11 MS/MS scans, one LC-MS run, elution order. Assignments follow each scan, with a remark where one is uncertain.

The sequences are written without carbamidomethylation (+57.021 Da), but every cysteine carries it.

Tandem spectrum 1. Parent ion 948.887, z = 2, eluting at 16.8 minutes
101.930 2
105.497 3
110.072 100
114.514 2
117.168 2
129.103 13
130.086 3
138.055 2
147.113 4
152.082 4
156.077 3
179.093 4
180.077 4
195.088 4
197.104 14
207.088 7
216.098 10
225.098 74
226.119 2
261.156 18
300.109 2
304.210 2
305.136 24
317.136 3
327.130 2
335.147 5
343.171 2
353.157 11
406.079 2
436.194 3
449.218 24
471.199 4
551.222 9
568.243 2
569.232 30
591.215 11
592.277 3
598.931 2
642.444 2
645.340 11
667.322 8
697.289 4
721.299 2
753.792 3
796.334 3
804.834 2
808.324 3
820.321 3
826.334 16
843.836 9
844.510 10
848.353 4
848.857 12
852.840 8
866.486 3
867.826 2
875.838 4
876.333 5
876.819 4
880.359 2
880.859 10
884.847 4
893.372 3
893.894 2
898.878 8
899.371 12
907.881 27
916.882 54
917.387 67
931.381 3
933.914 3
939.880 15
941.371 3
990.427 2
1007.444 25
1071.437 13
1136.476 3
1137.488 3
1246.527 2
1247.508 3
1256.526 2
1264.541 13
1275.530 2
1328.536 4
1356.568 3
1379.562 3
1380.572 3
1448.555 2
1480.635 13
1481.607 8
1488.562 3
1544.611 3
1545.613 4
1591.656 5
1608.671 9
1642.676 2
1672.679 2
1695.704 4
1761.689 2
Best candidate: unidentified
Precursor neutral mass: 1895.759 Da

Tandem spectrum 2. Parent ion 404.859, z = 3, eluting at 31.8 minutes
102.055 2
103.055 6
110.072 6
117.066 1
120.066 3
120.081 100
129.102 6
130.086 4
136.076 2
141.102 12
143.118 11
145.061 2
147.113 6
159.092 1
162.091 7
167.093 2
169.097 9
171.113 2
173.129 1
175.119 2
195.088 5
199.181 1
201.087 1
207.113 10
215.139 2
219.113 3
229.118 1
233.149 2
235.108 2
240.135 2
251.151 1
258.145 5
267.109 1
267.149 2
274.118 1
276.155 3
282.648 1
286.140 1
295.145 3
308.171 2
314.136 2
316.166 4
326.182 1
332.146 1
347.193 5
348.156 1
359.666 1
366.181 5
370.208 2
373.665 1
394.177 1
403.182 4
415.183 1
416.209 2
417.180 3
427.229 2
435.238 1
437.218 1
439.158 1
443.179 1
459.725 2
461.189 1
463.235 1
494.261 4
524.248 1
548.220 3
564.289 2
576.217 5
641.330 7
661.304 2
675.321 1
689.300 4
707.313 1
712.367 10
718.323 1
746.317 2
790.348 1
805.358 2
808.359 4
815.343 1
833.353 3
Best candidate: FSGIDEHGHLT - strong
Calculated monoisotopic mass: 1211.5571 Da | Precursor neutral mass: 1211.555 Da | Cleavage: one end was not made by the enzyme
Identified fragments: {"y1-H2O": 102.055, "imm(H)": 110.072, "int. SG-CO": 117.066, "y1": 120.066, "imm(F)": 120.081, "int. GI-CO": 143.118, "int. SG": 145.061, "int. HG-CO": 167.093, "int. GI": 171.113, "int. HG": 195.088, "a2": 207.113, "y2-H2O": 215.139, "int. ID": 229.118, "y2": 233.149, "b2": 235.108, "int. SGI-H2O": 240.135, "int. HL": 251.151, "int. SGI": 258.145, "int. EH": 267.109, "b3-H2O": 274.118, "y5++": 282.648, "int. GID": 286.140, "int. GHL": 308.171, "int. HGH": 332.146, "y3": 370.208, "int. GIDE": 415.183, "y4": 427.229, "int. DEHG": 439.158, "int. EHGH": 461.189, "y10-H2O++": 524.248, "y5": 564.289, "y6-H2O": 675.321, "y7-H2O": 790.348, "y7": 808.359}

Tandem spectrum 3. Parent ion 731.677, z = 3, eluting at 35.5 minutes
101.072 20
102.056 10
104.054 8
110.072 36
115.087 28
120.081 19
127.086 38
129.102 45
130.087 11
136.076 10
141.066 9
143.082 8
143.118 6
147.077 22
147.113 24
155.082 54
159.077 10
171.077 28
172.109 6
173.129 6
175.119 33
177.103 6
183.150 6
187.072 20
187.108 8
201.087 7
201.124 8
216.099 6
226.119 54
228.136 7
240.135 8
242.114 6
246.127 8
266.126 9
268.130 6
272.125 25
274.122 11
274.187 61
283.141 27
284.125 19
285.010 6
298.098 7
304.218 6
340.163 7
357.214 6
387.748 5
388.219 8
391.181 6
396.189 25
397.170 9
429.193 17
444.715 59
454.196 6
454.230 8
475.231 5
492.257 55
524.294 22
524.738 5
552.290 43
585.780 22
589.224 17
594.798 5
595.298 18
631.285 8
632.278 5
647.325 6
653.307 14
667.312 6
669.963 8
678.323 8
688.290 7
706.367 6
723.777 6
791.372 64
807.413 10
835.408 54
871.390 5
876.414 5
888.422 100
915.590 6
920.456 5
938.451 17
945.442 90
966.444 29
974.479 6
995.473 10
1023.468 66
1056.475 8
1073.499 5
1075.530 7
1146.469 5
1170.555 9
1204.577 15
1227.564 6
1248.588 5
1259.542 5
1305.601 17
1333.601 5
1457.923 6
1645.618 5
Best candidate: RGPP[+15.9949]GAPGEMGPQGPP[+15.9949]GEP[+15.9949]GFR - moderate
Precursor neutral mass: 2192.009 Da
Identified fragments: {"imm(Q)": 101.072, "imm(E)": 102.056, "imm(M)": 104.054, "imm(F)": 120.081, "int. GP-CO": 127.086, "int. P[+15.9949]G-CO": 143.082, "int. GP": 155.082, "int. GE-CO": 159.077, "int. P[+15.9949]G": 171.077, "y1": 175.119, "int. GE": 187.072, "int. PQ": 226.119, "int. P[+15.9949]GA": 242.114, "int. GPP[+15.9949]": 268.130, "int. GPQ": 283.141, "int. PGE": 284.125, "int. GPQG": 340.163, "y7++": 396.189, "int. PP[+15.9949]GE": 397.170, "y8++": 444.715, "y4-NH3": 475.231, "y4": 492.257, "a6": 524.294, "b6": 552.290, "y11++": 585.780, "b14++": 653.307, "y6": 678.323, "b8": 706.367, "y7": 791.372, "a9": 807.413, "b9": 835.408, "y8-NH3": 871.390, "y8": 888.422, "a10": 938.451, "y9": 945.442, "b10": 966.444, "a11": 995.473, "b11": 1023.468, "y10-NH3": 1056.475, "y10": 1073.499, "y11": 1170.555, "y12": 1227.564, "b13": 1248.588, "b14": 1305.601}

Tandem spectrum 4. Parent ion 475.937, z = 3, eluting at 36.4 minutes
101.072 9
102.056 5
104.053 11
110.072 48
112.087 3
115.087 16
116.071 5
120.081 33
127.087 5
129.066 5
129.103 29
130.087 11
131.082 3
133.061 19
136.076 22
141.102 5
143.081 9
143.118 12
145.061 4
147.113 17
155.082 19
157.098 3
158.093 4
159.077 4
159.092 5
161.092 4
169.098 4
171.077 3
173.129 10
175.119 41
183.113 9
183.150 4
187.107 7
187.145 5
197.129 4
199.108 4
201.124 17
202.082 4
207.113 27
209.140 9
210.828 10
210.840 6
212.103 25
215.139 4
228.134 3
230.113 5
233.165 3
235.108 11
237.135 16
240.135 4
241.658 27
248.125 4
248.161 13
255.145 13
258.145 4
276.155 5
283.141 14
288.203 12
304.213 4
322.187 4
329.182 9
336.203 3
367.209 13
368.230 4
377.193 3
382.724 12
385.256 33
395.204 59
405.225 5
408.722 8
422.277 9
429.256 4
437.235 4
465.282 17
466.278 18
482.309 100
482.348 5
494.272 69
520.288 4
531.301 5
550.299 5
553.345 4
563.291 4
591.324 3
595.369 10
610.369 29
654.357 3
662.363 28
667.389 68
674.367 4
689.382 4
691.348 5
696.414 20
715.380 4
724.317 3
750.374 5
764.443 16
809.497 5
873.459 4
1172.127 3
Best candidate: SAVHVPAPGGAPPIR - very strong
Calculated monoisotopic mass: 1424.7888 Da | Precursor neutral mass: 1424.789 Da | Cleavage: one end was not made by the enzyme
Identified fragments: {"int. GA-CO": 101.072, "imm(H)": 110.072, "imm(R-NH3)": 112.087, "int. PG-CO": 127.087, "int. GA": 129.066, "a2": 131.082, "int. PA-CO": 141.102, "int. PG": 155.082, "y1-NH3": 158.093, "b2": 159.077, "int. PA": 169.098, "y1": 175.119, "int. VP": 197.129, "int. VH-CO": 209.140, "int. PGG": 212.103, "int. VH": 237.135, "b3-H2O": 240.135, "y4++": 241.658, "b3": 258.145, "int. APGG": 283.141, "y2": 288.203, "int. VHV": 336.203, "a4": 367.209, "y3-NH3": 368.230, "b4-H2O": 377.193, "y8++": 382.724, "y3": 385.256, "b4": 395.204, "int. HVPA": 405.225, "b9++": 408.722, "b10++": 437.235, "y4-NH3": 465.282, "a5": 466.278, "y4": 482.309, "b5": 494.272, "y5": 553.345, "b6": 591.324, "y6": 610.369, "b7": 662.363, "y7": 667.389, "y8": 764.443, "b10": 873.459}

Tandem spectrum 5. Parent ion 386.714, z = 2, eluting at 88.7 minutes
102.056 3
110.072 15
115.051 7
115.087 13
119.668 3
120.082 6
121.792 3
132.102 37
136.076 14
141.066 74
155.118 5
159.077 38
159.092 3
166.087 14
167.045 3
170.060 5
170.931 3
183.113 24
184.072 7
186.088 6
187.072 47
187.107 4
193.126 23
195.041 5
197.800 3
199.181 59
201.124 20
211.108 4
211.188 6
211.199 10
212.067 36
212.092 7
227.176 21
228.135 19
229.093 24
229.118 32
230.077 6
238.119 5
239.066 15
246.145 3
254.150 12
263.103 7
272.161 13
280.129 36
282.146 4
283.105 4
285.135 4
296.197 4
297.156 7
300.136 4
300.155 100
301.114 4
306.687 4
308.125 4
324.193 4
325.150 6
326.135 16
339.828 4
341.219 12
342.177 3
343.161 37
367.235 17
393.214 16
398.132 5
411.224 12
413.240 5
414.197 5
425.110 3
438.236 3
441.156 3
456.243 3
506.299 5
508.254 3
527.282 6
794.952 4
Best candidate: ADLINNL - strong
Calculated monoisotopic mass: 771.4127 Da | Precursor neutral mass: 771.413 Da | Cleavage: one end was not made by the enzyme
Identified fragments: {"y1": 132.102, "a2": 159.077, "b2": 187.072, "y2-H2O": 228.135, "y2-NH3": 229.118, "y2": 246.145, "a3": 272.161, "b3-H2O": 282.146, "b3": 300.155, "int. LIN": 341.219, "y3-H2O": 342.177, "y3-NH3": 343.161, "b4": 413.240, "y4-NH3": 456.243, "b5": 527.282}

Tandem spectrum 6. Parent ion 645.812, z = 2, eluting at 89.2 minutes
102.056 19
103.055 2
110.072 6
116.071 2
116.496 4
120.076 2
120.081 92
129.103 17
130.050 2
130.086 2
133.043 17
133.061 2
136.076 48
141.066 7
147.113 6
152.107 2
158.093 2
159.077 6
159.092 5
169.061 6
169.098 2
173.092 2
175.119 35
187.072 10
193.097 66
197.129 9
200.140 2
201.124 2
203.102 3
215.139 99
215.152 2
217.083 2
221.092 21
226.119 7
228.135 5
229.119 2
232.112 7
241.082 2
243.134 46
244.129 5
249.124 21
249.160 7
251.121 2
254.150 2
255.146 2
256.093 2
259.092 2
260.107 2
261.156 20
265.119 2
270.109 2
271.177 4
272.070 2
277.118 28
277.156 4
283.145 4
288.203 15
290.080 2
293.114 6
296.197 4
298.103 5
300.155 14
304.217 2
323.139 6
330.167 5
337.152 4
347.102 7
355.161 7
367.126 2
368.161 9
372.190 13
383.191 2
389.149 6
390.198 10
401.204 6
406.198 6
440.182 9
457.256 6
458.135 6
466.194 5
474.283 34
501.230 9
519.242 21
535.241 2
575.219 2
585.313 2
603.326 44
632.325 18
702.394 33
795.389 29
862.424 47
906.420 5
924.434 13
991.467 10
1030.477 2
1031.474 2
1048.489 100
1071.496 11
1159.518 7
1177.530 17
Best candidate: LEGECVEWLR - very strong
Calculated monoisotopic mass: 1289.6074 Da | Precursor neutral mass: 1289.609 Da | Cleavage: one end was not made by the enzyme
Identified fragments: {"imm(E)": 102.056, "imm(C(cam))": 133.043, "y1-NH3": 158.093, "int. EG-CO": 159.077, "imm(W)": 159.092, "int. EG-H2O": 169.061, "y1": 175.119, "int. EG": 187.072, "int. VE-CO": 201.124, "a2": 215.139, "int. VE": 229.119, "int. CV-CO": 232.112, "b2": 243.134, "int. CV": 260.107, "y2-NH3": 271.177, "int. EC-H2O": 272.070, "y2": 288.203, "int. EC": 290.080, "b3": 300.155, "int. GEC": 347.102, "int. ECV": 389.149, "y3-NH3": 457.256, "y3": 474.283, "y4-H2O": 585.313, "y4": 603.326, "y5": 702.394, "y6": 862.424, "y7": 991.467, "y8-H2O": 1030.477, "y8-H2O isotope": 1031.474, "y8": 1048.489, "y9-H2O": 1159.518, "y9": 1177.530}

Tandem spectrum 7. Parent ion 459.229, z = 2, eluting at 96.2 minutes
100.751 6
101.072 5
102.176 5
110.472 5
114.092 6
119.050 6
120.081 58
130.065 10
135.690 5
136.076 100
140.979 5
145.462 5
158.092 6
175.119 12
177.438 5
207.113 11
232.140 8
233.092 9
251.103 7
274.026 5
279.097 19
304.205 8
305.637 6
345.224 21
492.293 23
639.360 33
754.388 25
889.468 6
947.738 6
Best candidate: YDFFIGR - weak or YDFFLGR - weak
The I/L forms fit the peaks equally well.
Precursor neutral mass: 916.443 Da
Identified fragments, taking the likeliest candidate: {"imm(F)": 120.081, "imm(Y)": 136.076, "y1-NH3": 158.092, "y1": 175.119, "y2": 232.140, "a2": 251.103, "b2": 279.097, "y3": 345.224, "y4": 492.293, "y5": 639.360, "y6": 754.388}

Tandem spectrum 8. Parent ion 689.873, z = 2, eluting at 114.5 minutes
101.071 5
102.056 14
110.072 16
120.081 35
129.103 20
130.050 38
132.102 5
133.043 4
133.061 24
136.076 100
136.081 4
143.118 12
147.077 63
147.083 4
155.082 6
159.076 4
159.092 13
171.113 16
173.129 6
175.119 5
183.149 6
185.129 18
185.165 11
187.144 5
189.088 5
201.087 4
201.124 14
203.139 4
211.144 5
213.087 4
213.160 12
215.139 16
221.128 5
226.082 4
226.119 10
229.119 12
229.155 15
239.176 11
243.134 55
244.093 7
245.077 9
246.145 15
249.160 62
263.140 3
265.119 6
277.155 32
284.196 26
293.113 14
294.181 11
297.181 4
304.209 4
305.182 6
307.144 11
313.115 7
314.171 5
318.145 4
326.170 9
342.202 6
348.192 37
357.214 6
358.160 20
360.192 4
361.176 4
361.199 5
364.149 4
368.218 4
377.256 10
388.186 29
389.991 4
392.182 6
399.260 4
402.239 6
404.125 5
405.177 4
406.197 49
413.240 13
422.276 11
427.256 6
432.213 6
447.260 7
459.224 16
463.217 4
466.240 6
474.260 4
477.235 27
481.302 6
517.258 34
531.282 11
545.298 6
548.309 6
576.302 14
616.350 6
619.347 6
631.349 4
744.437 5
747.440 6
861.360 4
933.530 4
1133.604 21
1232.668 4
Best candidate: KPPVPLDWAEVQ - moderate
Precursor neutral mass: 1377.731 Da
Identified fragments: {"imm(Q)": 101.071, "imm(E)": 102.056, "y1-NH3": 130.050, "y1": 147.077, "imm(W)": 159.092, "y2-NH3": 229.119, "y2": 246.145, "y3-NH3": 358.160, "b4": 422.276, "b7": 747.440, "b10": 1133.604, "b11": 1232.668}

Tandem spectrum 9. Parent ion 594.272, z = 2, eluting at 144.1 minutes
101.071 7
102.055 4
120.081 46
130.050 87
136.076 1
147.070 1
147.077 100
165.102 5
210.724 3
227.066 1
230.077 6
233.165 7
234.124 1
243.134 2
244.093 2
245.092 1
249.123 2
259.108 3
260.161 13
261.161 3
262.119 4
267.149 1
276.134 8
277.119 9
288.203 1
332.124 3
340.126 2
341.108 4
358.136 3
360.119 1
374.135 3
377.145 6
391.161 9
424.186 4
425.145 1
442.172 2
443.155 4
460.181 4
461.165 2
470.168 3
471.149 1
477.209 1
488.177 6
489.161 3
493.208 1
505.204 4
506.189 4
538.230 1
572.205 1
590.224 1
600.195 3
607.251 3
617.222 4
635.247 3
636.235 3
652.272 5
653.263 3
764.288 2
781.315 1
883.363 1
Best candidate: FQDNFEFIQ - very strong
Calculated monoisotopic mass: 1186.5295 Da | Precursor neutral mass: 1186.529 Da | Cleavage: one end was not made by the enzyme
Identified fragments: {"imm(Q)": 101.071, "imm(E)": 102.055, "imm(F)": 120.081, "y1-NH3": 130.050, "y1": 147.077, "int. DN": 230.077, "int. FI-CO": 233.165, "int. NF-CO": 234.124, "y2-NH3": 243.134, "int. QD": 244.093, "int. FE-CO": 249.123, "b2-NH3": 259.108, "y2": 260.161, "int. FI": 261.161, "int. NF": 262.119, "b2": 276.134, "int. FE": 277.119, "int. QDN": 358.136, "b3-NH3": 374.135, "int. DNF": 377.145, "b3": 391.161, "int. FEF": 424.186, "a4": 477.209, "b4-NH3": 488.177, "b4": 505.204, "int. DNFE": 506.189, "int. NFEF": 538.230, "b5-NH3": 635.247, "b5": 652.272, "b6-NH3": 764.288, "b6": 781.315}

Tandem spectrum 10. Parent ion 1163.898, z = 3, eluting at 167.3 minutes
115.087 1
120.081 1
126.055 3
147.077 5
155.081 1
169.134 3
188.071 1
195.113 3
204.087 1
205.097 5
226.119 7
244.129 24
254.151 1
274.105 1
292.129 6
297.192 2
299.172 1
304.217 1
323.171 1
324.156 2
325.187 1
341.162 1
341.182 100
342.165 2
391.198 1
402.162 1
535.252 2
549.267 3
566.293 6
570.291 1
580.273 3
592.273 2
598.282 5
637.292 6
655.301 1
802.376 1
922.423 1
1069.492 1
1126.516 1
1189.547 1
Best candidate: none found
Precursor neutral mass: 3488.672 Da

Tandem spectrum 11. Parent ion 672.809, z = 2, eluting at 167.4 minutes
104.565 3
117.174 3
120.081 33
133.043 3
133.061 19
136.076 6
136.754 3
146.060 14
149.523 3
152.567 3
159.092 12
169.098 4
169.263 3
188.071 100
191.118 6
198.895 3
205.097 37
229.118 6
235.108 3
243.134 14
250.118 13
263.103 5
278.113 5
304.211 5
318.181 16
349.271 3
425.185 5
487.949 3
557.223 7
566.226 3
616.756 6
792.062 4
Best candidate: NYFESTDGLIW - moderate
Precursor neutral mass: 1343.603 Da
Identified fragments: {"imm(F)": 120.081, "imm(Y)": 136.076, "imm(W)": 159.092, "y1": 205.097, "a2": 250.118, "b2": 278.113, "y2": 318.181, "b3": 425.185}

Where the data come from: Sampled organism(s): Homo sapiens. Sample conditions: material: brain microvessels; extract: tryptic peptides (FASP). The digest was prepared with trypsin. Peptides were fragmented with HCD and the spectra were recorded on Q Exactive HF.